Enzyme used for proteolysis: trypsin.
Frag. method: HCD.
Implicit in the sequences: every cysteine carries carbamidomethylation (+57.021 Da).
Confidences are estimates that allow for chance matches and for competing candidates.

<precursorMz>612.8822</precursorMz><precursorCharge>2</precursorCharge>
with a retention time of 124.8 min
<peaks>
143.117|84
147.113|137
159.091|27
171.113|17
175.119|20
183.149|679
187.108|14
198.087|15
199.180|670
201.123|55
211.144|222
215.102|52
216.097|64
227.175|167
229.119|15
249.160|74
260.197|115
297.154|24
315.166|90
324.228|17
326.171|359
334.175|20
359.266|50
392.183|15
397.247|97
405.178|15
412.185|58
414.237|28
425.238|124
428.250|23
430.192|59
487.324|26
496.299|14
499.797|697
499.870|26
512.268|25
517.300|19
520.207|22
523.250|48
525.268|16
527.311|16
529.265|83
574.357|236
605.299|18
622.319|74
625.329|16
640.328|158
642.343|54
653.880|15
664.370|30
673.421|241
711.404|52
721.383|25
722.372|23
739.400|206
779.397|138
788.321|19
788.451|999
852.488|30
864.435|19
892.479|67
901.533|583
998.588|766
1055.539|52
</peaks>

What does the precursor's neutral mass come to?
Multiplying (m/z − 1.00728) by 2 gives a neutral mass of 1223.750 Da.

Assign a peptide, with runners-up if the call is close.
IIPLDVSQVLK 99%

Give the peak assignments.
147.113: y1 +K; 260.197: y2 +L; 359.266: y3 +V; 487.324: y4 +Q; 574.357: y5 +S; 673.421: y6 +V; 788.451: y7 +D; 901.533: y8 +L; 998.588: y9 +P; 499.797: y9^2; 227.175: b2 +II; 324.228: b3 +P; 199.180: a2; 183.149: IP-CO internal; 187.108: VS internal; 198.087: SQ-H2O internal; 201.123: LD-CO internal; 211.144: IP internal; 215.102: DV internal; 216.097: SQ internal; 229.119: LD internal; 297.154: VSQ-H2O internal; 315.166: VSQ internal; 326.171: PLD internal; 414.237: VSQV internal; 425.238: PLDV internal; 428.250: SQVL internal; 430.192: DVSQ internal; 512.268: PLDVS internal; 640.328: PLDVSQ internal
Probable second peptide in the scan: AVYLDFADAIK/2 at m/z 613.33, with 171.113: b2; 334.175: b3; 517.300: y5; 664.370: y6; 779.397: y7; 892.479: y8; 1055.539: y9